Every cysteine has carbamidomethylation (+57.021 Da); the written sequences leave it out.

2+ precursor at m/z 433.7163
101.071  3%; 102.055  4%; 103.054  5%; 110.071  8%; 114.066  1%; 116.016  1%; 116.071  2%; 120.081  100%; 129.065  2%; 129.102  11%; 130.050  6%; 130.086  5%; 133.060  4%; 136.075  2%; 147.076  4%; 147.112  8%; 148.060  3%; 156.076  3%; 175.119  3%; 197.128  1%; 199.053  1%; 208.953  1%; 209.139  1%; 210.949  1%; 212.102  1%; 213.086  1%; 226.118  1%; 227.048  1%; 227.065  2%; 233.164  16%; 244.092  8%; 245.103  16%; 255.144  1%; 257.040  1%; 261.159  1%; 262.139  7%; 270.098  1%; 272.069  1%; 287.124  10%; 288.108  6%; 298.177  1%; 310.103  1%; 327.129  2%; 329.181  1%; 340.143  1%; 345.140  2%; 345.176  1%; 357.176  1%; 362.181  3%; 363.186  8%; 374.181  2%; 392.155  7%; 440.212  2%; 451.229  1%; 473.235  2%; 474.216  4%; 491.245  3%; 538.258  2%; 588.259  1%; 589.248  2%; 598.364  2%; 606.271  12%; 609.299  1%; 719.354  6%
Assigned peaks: F immonium at 120.081; a2 at 233.164; y5 at 606.271; y1-H2O at 129.102; y1 at 147.112; y3 at 363.186; internal DQ at 244.092; y2 at 262.139; y6 at 719.354; y1-NH3 at 130.086; y4-NH3 at 474.216; y4 at 491.245; Q immonium at 101.071; internal DQT at 345.140; internal DQT-H2O at 327.129; y4-H2O at 473.235; y5-NH3 at 589.248; b2 at 261.159; b5-NH3 at 588.259; y3-H2O at 345.176; internal LDQ at 357.176
Assignment: FLDQTDK, 99%
Elemental formula: C38H59N9O14 | Precursor mass error: -0.1 ppm | Cleavages seen: 6 of 6 | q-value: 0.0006 | Source protein: Secretoglobin family 2A member 2 (Scgb2a2, P02780) | Organism: Rattus norvegicus | Observed mass: 865.418 Da | Peptide ends: one end was not made by the enzyme | Order not shown by the fragments: none

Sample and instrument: Organism of origin: Rattus norvegicus. The sample: method: nanoLC-MS/MS, data-dependent acquisition, label-free. Cleavage enzyme: trypsin.